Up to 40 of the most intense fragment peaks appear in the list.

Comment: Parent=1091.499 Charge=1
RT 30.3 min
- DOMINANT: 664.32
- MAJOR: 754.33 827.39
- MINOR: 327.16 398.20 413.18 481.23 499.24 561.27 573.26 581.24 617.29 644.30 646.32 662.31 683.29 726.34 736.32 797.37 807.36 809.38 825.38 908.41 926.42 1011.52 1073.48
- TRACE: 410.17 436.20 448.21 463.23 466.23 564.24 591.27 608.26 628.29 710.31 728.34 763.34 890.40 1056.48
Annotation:
int(PTGA): 327.16
int(PTGAA): 398.20
y5-H2O: 448.21
y5: 466.23
int(PTGAAT): 499.24
b5-H2O: 608.26
y7-H2O: 646.32
y7: 664.32
b6: 683.29
a7: 726.34
b7-H2O: 736.32
b7: 754.33
a8: 797.37
b8-H2O: 807.36
y8-H2O: 809.38
b8: 825.38
y8: 827.39
b9-H2O: 908.41
b9: 926.42
precursor-H2O: 1073.48
Proposed sequence: YTYPTGAATF, probability 0.99
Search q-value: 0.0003; Source protein: Zinc finger E-box-binding homeobox 2 (ZEB2, O60315); Observed mass: 1090.492 Da; Order taken from the database: Y1-T2, P4-T5

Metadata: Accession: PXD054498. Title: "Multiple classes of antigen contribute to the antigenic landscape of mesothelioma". The sample under study is from Homo sapiens. Experimental condition: material: pleural effusion cells; clinical group: epithelioid malignant pleural mesothelioma; extract: HLA class I peptides (W6/32 immunoprecipitation). Was there a digestion step? No, the peptides were measured without protease treatment. Source instrument: Bruker Daltonics timsTOF series.